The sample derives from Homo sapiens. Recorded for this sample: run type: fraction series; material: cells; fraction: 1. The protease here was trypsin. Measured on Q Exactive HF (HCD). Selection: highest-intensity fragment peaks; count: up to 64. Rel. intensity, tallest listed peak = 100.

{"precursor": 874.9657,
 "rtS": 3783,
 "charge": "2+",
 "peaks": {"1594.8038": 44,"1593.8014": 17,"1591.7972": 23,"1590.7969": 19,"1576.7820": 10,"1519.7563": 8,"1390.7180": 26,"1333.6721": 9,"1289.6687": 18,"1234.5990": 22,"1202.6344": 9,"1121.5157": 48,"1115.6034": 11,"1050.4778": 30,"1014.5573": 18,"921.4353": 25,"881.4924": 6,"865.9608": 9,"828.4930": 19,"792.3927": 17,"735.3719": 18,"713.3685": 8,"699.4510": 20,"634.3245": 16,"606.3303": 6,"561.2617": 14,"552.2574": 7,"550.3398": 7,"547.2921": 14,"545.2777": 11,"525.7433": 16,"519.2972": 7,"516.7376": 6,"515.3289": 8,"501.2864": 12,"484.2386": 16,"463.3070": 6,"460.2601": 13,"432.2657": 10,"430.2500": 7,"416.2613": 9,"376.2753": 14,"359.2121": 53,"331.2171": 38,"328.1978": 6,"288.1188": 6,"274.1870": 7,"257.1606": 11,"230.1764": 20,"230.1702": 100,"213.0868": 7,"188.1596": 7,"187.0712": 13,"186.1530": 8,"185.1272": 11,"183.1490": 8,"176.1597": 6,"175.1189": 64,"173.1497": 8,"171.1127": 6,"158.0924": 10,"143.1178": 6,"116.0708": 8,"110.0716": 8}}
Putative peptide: (tmt)-ETSSTGEEALVAAVR (0.99)
Mods: a TMT 6/10/11-plex tag on the N-terminus; Calculated mass: 1747.9155 Da; Precursor mass error: +0.8 ppm; Explained intensity: 68%
Peak annotations: y1 +R 175.1189, y2 +V 274.1870, y4 +AA 416.2613, y5 +V 515.3289, y7 +AL 699.4510, y8 +E 828.4930, y10 +GE 1014.5573, y11 +T 1115.6034, y12 +S 1202.6344, y13 +S 1289.6687, y14 +T 1390.7180, b1 +(tmt)-E 359.2121, b2 +T 460.2601, b3 +S 547.2921, b4 +S 634.3245, b5 +T 735.3719, b6 +G 792.3927, b7 +E 921.4353, b8 +E 1050.4778, b9 +A 1121.5157, b10 +L 1234.5990, b11 +V 1333.6721, y1-17 158.0924, y2-17 257.1606, y3-17 328.1978, a1 331.2171, a2 432.2657, a3 519.2972, a4 606.3303, parent-18(2+) 865.9608, internal-VA-28 143.1178, internal-VA 171.1127, internal-AL 185.1272, internal-GE 187.0712, internal-TGE 288.1188, intact tag 230.1702
Likely co-fragmented peptide: (tmt)-EAAPDAGAEPITADSDPAYSSK(tmt) (3+, m/z 874.44): y1 376.2753, b2 430.2500, y2 463.3070, b3 501.2864, y3 550.3398, b5 713.3685, y6 881.4924